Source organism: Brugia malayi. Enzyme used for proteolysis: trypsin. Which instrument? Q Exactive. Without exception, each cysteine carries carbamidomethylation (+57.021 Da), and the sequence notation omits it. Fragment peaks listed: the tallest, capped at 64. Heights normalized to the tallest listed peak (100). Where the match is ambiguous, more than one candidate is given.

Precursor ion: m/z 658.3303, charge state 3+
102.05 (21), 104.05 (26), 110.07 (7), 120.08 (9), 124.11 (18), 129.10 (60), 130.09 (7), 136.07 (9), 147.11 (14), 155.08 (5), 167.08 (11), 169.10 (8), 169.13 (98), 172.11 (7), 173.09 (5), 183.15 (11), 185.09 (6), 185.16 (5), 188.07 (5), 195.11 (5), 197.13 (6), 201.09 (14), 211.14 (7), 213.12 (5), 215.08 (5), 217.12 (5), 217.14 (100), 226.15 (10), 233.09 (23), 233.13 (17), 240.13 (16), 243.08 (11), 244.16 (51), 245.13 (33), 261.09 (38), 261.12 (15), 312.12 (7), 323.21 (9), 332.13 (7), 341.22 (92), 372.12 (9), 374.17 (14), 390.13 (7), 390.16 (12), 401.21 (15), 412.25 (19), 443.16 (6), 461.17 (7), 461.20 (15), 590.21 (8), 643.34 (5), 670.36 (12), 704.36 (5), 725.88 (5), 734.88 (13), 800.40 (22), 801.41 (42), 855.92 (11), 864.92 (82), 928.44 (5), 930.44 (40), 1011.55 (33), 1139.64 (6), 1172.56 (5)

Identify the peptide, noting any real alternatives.
1. IMEMEAEKPIPYEAPPK (99%)

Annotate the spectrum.
102.05 -> imm. E, 104.05 -> imm. M, 129.10 -> y1-H2O, 130.09 -> y1-NH3, 136.07 -> imm. Y, 147.11 -> y1, 169.10 -> internal AP, 173.09 -> internal EA-CO, 183.15 -> internal PI-CO, 195.11 -> internal PP, 201.09 -> internal EA, 211.14 -> internal PI, 217.14 -> a2, 226.15 -> y2-H2O, 233.09 -> internal ME-CO, 233.13 -> internal PY-CO, 243.08 -> internal ME-H2O, 244.16 -> y2, 245.13 -> b2, 261.09 -> internal ME, 261.12 -> internal PY, 323.21 -> y3-H2O, 332.13 -> internal MEA, 341.22 -> y3, 372.12 -> internal EME-H2O, 374.17 -> b3, 390.13 -> internal EME, 390.16 -> internal PYE, 401.21 -> y7^2+, 412.25 -> y4, 461.17 -> internal EMEA, 461.20 -> internal PYEA, 670.36 -> y12^2+, 704.36 -> y6, 725.88 -> y13-H2O^2+, 734.88 -> y13^2+, 800.40 -> y14^2+, 801.41 -> y7, 855.92 -> y15-H2O^2+, 864.92 -> y15^2+, 930.44 -> y16^2+, 1011.55 -> y9, 1139.64 -> y10, 1172.56 -> b10

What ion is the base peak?
mz=217.14; ion=a2; description=the first 2 residues (IM), charge 1+, minus CO

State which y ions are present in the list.
y1, y2, y3, y4, y6, y7, y9, y10, y12, y13, y14, y15 and y16.

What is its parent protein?
Prion-like-, putative (Bma-ketn-1, A0A4E9FQM8), residues 3235 to 3251.